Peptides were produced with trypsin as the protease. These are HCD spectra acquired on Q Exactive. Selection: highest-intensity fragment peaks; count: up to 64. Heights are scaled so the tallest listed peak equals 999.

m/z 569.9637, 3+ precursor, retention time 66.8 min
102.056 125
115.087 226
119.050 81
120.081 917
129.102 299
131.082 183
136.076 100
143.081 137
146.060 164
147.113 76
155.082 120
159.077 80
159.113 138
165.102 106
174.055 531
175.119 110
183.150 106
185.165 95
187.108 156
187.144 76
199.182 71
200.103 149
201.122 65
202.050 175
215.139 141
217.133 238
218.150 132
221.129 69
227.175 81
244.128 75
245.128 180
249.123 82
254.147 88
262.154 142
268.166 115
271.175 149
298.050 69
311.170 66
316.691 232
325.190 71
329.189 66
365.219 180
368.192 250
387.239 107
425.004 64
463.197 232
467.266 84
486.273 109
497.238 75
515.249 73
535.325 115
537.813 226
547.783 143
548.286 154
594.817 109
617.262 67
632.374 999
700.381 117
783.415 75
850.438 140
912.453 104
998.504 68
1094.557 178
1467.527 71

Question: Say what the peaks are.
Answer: Imm-E = 102.056, a2 = 115.087, Imm-F = 120.081, y1-H2O = 129.102, b2 = 143.081, y1 = 147.113, int. PG = 155.082, int. VS-CO = 159.113, int. VS = 187.108, b3 = 200.103, y2-NH3 = 201.122, int. PF-CO = 217.133, y2 = 218.150, int. GVS = 244.128, int. PF = 245.128, y5^2 = 268.166, y6^2 = 316.691, y3 = 365.219, b5-H2O = 368.192, int. PFW(diox) = 463.197, b6-H2O = 467.266, int. PGLFA = 486.273, y5 = 535.325, y9^2 = 547.783, y9^2 isotope = 548.286, y6 = 632.374, y14^2 = 783.415, y7 = 850.438, y9 = 1094.557

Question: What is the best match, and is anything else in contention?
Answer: AAGVSVEPFW(diox)PGLFAK - very likely

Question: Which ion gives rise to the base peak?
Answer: The ion at m/z 632.374 is y6, corresponding to the last 6 residues (PGLFAK), charge 1+.